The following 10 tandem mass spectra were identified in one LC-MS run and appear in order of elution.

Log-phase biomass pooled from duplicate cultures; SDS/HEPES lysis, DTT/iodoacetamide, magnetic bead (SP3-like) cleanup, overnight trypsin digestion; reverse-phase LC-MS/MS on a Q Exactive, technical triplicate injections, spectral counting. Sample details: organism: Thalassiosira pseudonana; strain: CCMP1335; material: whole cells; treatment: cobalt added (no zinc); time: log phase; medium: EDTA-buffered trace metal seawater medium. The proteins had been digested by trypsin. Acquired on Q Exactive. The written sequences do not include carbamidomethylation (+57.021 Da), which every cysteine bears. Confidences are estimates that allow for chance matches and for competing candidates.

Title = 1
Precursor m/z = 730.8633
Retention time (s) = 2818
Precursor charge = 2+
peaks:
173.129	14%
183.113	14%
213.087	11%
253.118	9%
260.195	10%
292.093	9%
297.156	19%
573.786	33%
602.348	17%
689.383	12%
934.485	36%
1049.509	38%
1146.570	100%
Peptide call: VTNPDGSTSGGDILK
Probability correct: 0.90
Alternatives: none
Precursor mass error: -2.3 ppm
Explained intensity: 95%
Identified fragments: 260.195 -> y2 +LK, 602.348 -> y6, 689.383 -> y7 +S, 934.485 -> y10 +GST, 1049.509 -> y11 +D, 1146.570 -> y12 +P, 573.786 -> y12²⁺, 183.113 -> b2-H2O, 297.156 -> b3-H2O, 173.129 -> a2, 213.087 -> internal-PD

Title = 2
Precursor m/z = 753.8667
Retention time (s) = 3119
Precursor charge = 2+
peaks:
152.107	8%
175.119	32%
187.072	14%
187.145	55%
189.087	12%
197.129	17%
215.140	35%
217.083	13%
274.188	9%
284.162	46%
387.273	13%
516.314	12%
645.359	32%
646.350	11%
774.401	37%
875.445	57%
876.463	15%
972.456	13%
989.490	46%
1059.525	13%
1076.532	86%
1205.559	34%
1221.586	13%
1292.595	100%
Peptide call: LTSESNTEEELVR
Probability correct: 0.99
Alternatives: none
Precursor mass error: -1.4 ppm
Explained intensity: 90%
Identified fragments: 175.119 -> y1 +R, 274.188 -> y2 +V, 387.273 -> y3 +L, 516.314 -> y4 +E, 645.359 -> y5 +E, 774.401 -> y6 +E, 875.445 -> y7 +T, 989.490 -> y8 +N, 1076.532 -> y9 +S, 1205.559 -> y10 +E, 1292.595 -> y11 +S, 215.140 -> b2 +LT, 972.456 -> y8-NH3, 197.129 -> b2-H2O, 284.162 -> b3-H2O, 187.145 -> a2, 189.087 -> internal-TS, 217.083 -> internal-SE

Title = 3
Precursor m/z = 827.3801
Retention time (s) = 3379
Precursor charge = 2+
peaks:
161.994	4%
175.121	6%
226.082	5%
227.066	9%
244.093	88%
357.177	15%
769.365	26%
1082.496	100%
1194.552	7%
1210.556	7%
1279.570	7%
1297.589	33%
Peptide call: DQISQPTDGCYLTR
Probability correct: 0.90
Alternatives: none
Precursor mass error: -0.5 ppm
Explained intensity: 97%
Identified fragments: 175.121 -> y1 +R, 769.365 -> y6, 1082.496 -> y9 +PTD, 1210.556 -> y10 +Q, 1297.589 -> y11 +S, 244.093 -> b2 +DQ, 357.177 -> b3 +I, 1279.570 -> y11-H2O, 226.082 -> b2-H2O, 227.066 -> b2-NH3

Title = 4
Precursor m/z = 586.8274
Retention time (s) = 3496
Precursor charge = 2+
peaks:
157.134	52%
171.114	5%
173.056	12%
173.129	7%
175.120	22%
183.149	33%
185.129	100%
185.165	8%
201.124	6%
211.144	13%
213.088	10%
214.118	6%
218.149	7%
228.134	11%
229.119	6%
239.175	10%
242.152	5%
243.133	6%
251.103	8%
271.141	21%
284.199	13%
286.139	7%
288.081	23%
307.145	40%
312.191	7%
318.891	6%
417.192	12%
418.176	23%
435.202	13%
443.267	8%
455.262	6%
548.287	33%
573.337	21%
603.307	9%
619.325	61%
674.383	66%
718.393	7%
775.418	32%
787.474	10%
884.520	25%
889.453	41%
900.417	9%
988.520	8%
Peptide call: IAVNGVALQCK
Probability correct: 0.99
Alternatives: none
Precursor mass error: +1.6 ppm
Explained intensity: 59%
Identified fragments: 307.145 -> y2 +CK, 435.202 -> y3 +Q, 548.287 -> y4 +L, 619.325 -> y5 +A, 718.393 -> y6 +V, 775.418 -> y7 +G, 889.453 -> y8 +N, 988.520 -> y9 +V, 185.129 -> b2 +IA, 284.199 -> b3 +V, 455.262 -> b5 +NG, 417.192 -> y3-H2O, 418.176 -> y3-NH3, 157.134 -> a2, 171.114 -> internal-AV, 214.118 -> internal-VN, 228.134 -> internal-GVA, 242.152 -> internal-LQ, 271.141 -> internal-VNG

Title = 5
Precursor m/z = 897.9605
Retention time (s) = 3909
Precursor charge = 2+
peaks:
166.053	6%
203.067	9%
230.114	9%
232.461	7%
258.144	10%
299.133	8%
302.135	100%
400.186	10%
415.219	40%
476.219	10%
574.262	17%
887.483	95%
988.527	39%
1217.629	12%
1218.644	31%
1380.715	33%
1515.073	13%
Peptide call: SDVIYTQTPGGSTVLEK
Probability correct: 0.90
Alternatives: none
Precursor mass error: +1.0 ppm
Explained intensity: 81%
Identified fragments: 887.483 -> y9, 988.527 -> y10 +T, 1217.629 -> y12 +TQ, 1380.715 -> y13 +Y, 203.067 -> b2 +SD, 302.135 -> b3 +V, 415.219 -> b4 +I, 258.144 -> y2-H2O, 230.114 -> internal-TQ, 299.133 -> internal-PGGS, 400.186 -> internal-PGGST

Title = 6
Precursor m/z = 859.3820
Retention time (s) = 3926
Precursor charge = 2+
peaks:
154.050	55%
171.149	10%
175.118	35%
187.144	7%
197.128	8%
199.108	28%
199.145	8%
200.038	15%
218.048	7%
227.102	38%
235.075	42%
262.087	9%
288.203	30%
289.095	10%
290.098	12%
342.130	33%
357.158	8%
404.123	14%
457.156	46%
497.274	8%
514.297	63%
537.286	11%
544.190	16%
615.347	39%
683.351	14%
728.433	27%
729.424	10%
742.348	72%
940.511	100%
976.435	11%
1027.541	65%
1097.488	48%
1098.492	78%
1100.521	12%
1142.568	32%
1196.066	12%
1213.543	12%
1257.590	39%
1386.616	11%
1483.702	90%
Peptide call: SM[Oxidation]PEDDSPDLTPELR
Probability correct: 0.99
Alternatives: none
Precursor mass error: -1.0 ppm
Explained intensity: 68%
Identified fragments: 175.118 -> y1 +R, 288.203 -> y2 +L, 514.297 -> y4 +PE, 615.347 -> y5 +T, 728.433 -> y6 +L, 940.511 -> y8 +PD, 1027.541 -> y9 +S, 1142.568 -> y10 +D, 1257.590 -> y11 +D, 1483.702 -> y13 +PE, 742.348 -> y13²⁺, 235.075 -> b2 +SM[Oxidation], 497.274 -> y4-NH3, 199.108 -> internal-TP, 227.102 -> internal-PE, 342.130 -> internal-PED, 457.156 -> internal-PEDD, 544.190 -> internal-PEDDS

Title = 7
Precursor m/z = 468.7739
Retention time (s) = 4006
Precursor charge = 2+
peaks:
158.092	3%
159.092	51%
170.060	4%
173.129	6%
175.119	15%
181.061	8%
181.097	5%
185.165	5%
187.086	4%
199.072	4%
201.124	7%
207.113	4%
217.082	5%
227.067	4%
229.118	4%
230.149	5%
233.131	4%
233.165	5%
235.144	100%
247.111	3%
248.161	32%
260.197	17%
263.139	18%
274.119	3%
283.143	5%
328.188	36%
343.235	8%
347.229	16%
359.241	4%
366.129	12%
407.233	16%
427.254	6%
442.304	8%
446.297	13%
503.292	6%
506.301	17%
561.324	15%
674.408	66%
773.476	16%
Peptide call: YVLDVVTK
Probability correct: 0.99
Alternatives: none
Precursor mass error: +0.5 ppm
Explained intensity: 61%
Identified fragments: 248.161 -> y2 +TK, 347.229 -> y3 +V, 446.297 -> y4 +V, 561.324 -> y5 +D, 674.408 -> y6 +L, 773.476 -> y7 +V, 263.139 -> b2 +YV, 230.149 -> y2-H2O, 235.144 -> a2, 173.129 -> internal-VT-CO, 201.124 -> internal-VT, 229.118 -> internal-LD, 328.188 -> internal-VLD, 427.254 -> internal-VLDV

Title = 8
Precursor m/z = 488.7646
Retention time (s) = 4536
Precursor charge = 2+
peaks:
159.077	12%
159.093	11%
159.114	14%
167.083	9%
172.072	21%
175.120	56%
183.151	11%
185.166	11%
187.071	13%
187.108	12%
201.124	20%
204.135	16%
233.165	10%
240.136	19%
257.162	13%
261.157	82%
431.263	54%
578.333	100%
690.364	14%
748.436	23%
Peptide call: GGGGGLFGIGGK
Probability correct: 0.99
Alternatives: none
Precursor mass error: +0.9 ppm
Explained intensity: 59%
Identified fragments: 204.135 -> y2 +GK, 261.157 -> y3 +G, 431.263 -> y5 +GI, 578.333 -> y6 +F, 748.436 -> y8 +GL, 172.072 -> b3 +GGG, 187.108 -> y2-NH3

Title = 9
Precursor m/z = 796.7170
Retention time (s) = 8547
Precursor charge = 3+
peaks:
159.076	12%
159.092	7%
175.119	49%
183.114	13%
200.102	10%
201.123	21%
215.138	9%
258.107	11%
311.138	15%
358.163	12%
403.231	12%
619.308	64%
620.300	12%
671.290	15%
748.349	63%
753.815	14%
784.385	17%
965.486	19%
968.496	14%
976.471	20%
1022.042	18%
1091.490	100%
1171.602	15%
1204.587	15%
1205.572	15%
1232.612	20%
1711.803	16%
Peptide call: LAEQNDILSAEIDDLESEVER
Probability correct: 0.90
Alternatives: none
Precursor mass error: -2.0 ppm
Explained intensity: 67%
Identified fragments: 175.119 -> y1 +R, 403.231 -> y3 +VE, 619.308 -> y5 +SE, 748.349 -> y6 +E, 976.471 -> y8 +DL, 1091.490 -> y9 +D, 1204.587 -> y10 +I, 784.385 -> b7, 159.076 -> internal-SA, 183.114 -> internal-LS-H2O, 201.123 -> internal-LS, 258.107 -> internal-EQ, 358.163 -> internal-EID

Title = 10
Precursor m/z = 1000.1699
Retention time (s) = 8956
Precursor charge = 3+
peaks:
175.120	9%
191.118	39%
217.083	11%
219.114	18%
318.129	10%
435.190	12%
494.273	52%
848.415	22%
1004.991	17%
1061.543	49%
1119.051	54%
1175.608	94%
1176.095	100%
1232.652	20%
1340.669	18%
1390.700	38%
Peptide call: AFTDTILDLVVDTEETREEIVDYVGR
Probability correct: 0.90
Alternatives: none
Precursor mass error: +2.0 ppm
Explained intensity: 75%
Identified fragments: 175.120 -> y1 +R, 494.273 -> y4 +YVG, 848.415 -> y14²⁺, 1004.991 -> y17²⁺ +VVD, 1061.543 -> y18²⁺ +L, 1119.051 -> y19²⁺ +D, 1175.608 -> y20²⁺ +L, 1390.700 -> y24²⁺, 219.114 -> b2 +AF, 435.190 -> b4 +TD, 191.118 -> a2, 217.083 -> internal-TD, 318.129 -> internal-TDT